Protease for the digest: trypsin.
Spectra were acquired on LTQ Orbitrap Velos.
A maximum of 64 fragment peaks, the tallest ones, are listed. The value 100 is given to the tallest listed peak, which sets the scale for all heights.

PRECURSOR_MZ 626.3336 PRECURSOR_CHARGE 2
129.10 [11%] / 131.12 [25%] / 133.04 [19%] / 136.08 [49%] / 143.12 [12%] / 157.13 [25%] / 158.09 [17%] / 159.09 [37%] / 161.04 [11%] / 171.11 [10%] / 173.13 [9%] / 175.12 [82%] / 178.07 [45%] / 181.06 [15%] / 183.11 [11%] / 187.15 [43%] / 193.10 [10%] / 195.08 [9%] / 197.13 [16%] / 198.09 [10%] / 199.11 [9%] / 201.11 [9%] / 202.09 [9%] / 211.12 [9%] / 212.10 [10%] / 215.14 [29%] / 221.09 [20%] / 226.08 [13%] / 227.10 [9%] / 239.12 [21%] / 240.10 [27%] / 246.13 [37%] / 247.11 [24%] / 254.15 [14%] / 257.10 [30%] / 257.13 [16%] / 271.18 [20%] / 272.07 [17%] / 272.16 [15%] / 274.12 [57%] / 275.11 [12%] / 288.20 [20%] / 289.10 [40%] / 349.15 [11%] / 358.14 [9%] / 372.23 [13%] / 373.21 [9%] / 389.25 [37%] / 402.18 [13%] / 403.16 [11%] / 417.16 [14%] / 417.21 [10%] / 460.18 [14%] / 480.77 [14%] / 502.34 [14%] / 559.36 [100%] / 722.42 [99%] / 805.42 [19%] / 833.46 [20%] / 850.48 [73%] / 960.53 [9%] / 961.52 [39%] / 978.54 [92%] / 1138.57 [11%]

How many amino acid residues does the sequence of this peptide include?
It contains 10 residues.

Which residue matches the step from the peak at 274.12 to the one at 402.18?
The interval measures 128.06 and matches glutamine (Q), residue mass 128.06.

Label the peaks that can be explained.
| m/z | ion |
|---|---|
| 133.04 | immonium C(cam) |
| 136.08 | immonium Y |
| 143.12 | int GL-CO |
| 158.09 | y1-NH3 |
| 171.11 | int GL |
| 175.12 | y1 |
| 187.15 | int LT-CO |
| 193.10 | int YG-CO |
| 197.13 | int LT-H2O |
| 215.14 | int LT |
| 221.09 | int YG |
| 246.13 | a2 |
| 254.15 | int GLT-H2O |
| 257.13 | int QQ |
| 271.18 | y2-NH3 |
| 272.16 | int GLT |
| 274.12 | b2 |
| 288.20 | y2 |
| 289.10 | int C(+57.02)Q |
| 349.15 | int QYG |
| 372.23 | y3-NH3 |
| 389.25 | y3 |
| 402.18 | b3 |
| 417.16 | int C(+57.02)QQ |
| 480.77 | y8-H2O^2 |
| 502.34 | y4 |
| 559.36 | y5 |
| 722.42 | y6 |
| 833.46 | y7-NH3 |
| 850.48 | y7 |
| 960.53 | y8-H2O |
| 961.52 | y8-NH3 |
| 978.54 | y8 |
| 1138.57 | y9 |

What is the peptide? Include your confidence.
- LC(+57.02)QQYGLTLR | 99%

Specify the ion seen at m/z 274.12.
The peak at m/z 274.12 is the ion b2, which here means the first 2 residues (LC), charge 1+.

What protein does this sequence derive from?
Actinin alpha (MGAL_10B074205, A0A8B6H3U1), residues 388 to 397.